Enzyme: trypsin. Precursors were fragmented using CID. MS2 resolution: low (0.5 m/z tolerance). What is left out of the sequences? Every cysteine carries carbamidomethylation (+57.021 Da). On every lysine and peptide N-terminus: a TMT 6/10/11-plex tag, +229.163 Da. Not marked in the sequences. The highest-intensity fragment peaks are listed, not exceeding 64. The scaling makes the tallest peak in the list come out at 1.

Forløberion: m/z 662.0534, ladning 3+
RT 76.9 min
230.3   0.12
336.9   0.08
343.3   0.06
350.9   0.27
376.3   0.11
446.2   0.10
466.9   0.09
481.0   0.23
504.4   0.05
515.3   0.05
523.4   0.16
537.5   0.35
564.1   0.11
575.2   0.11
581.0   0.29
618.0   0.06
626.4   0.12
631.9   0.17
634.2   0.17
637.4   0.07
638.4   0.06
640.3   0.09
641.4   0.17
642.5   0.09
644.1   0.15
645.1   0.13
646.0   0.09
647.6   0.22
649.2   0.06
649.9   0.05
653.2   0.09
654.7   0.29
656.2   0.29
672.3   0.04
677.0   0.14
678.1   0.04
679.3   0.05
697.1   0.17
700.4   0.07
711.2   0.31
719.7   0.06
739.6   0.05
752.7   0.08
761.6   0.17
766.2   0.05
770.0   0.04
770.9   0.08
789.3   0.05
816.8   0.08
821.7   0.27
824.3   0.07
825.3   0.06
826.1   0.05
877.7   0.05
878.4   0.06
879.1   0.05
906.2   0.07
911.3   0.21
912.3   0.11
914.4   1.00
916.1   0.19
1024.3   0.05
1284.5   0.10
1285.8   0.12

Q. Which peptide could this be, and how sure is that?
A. LKPYISFLTQCR
Probability correct: 0.99

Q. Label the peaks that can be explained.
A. 564.1 (y4+), 677.0 (y5+), 824.3 (y6+), 911.3 (y7+), 1024.3 (y8+), 1284.5 (y10+), 821.7 (y11++), 343.3 (b1+), 700.4 (b2+), 350.9 (b2++), 481.0 (b4++), 537.5 (b5++), 581.0 (b6++), 654.7 (b7++), 711.2 (b8++), 761.6 (b9++), 672.3 (a2+), 656.2 (p-H2O+++), 678.1 (y5+ 13C), 912.3 (y7+ 13C)

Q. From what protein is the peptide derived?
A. Translation initiation factor eIF2B subunit delta (Eif2b4, Q61749), residues 257 to 268.

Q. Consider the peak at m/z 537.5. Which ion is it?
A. The peak at m/z 537.5 comes from b5++, that is, the first 5 residues (LKPYI), charge 2+.

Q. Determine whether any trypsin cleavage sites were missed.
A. No site was missed.

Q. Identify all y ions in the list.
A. y4, y5, y6, y7, y8, y10 and y11.